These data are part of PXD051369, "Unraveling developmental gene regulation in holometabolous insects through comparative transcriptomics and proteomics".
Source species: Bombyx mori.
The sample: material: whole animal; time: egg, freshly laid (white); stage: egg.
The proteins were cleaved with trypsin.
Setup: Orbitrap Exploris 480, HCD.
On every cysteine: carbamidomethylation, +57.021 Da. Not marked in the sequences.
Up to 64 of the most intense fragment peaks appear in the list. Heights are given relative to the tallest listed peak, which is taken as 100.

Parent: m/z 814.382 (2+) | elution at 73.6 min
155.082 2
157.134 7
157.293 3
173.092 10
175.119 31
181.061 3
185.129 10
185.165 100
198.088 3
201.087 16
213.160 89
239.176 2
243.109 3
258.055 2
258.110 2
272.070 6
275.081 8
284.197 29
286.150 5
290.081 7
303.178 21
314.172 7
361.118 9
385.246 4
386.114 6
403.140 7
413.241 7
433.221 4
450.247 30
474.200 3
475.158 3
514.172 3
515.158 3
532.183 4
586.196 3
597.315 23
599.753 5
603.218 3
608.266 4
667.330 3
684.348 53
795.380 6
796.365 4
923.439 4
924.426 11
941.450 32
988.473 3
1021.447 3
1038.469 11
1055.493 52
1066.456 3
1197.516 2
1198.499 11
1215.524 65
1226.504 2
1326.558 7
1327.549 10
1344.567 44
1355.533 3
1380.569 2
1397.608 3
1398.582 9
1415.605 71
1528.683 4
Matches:
  VLAECNQESFFQR (99%)
Calculated monoisotopic mass: 1626.7460 Da; Source protein: OCIA domain containing protein 2 (100101168, Q1HPL7); Location: 39-51; Stretches of unproven order: Q7-E8
Interpreted peaks: [(157.13, "int. LA-CO"), (173.09, "int. AE-CO"), (175.12, "y1"), (185.13, "int. LA"), (185.17, "a2"), (201.09, "int. AE"), (213.16, "b2"), (243.11, "int. NQ"), (258.11, "int. QE"), (272.07, "int. EC-H2O"), (275.08, "int. CN"), (284.20, "b3"), (286.15, "y2-NH3"), (290.08, "int. EC"), (303.18, "y2"), (314.17, "int. LAE"), (361.12, "int. AEC"), (385.25, "a4"), (403.14, "int. CNQ"), (413.24, "b4"), (433.22, "y3-NH3"), (450.25, "y3"), (474.20, "int. LAEC"), (475.16, "int. AECN"), (532.18, "int. ECNQ"), (597.32, "y4"), (599.75, "y9-NH3^2"), (608.27, "y9^2"), (684.35, "y5"), (795.38, "y6-H2O"), (796.37, "y6-NH3"), (923.44, "y7-H2O"), (924.43, "y7-NH3"), (941.45, "y7"), (1038.47, "y8-NH3"), (1055.49, "y8"), (1197.52, "y9-H2O"), (1198.50, "y9-NH3"), (1215.52, "y9"), (1326.56, "y10-H2O"), (1327.55, "y10-NH3"), (1344.57, "y10"), (1398.58, "y11-NH3"), (1415.61, "y11"), (1528.68, "y12")]